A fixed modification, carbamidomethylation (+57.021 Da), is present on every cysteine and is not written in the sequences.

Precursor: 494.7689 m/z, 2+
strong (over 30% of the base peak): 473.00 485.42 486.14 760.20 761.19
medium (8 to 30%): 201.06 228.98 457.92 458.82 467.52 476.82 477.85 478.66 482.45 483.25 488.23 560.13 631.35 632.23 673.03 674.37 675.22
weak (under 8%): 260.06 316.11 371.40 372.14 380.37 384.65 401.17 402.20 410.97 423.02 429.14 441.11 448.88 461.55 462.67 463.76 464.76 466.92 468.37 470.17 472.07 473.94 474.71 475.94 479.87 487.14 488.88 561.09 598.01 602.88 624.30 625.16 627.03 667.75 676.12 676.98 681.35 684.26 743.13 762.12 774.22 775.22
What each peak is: [(260.06, "y2 +LK"), (560.13, "y5 +GNE"), (760.20, "y7 +SL"), (228.98, "b2 +VE"), (316.11, "b3 +S"), (429.14, "b4 +L"), (201.06, "a2"), (485.42, "precursor-H2O^2+"), (561.09, "y5 isotope"), (761.19, "y7 isotope")]
Ranked matches:
1. VESLGNELK 0.95
PTMs: none; Formula: C42H73N11O16; Intensity explained: 37%; Taxon: Ceratopteris richardii; Observed mass: 987.523 Da; Order not fixed by the main ion series: V1-E2, G5-E7, L8-K9

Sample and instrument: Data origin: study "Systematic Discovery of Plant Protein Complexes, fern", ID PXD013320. The sample was prepared from Ceratopteris richardii. Conditions of this sample: run type: fraction series; material: frond extract; extract: native extract, size exclusion chromatography. Protein digestion was performed with trypsin. Analysis was carried out on Orbitrap Fusion. Fragment m/z values are accurate only to about 0.5.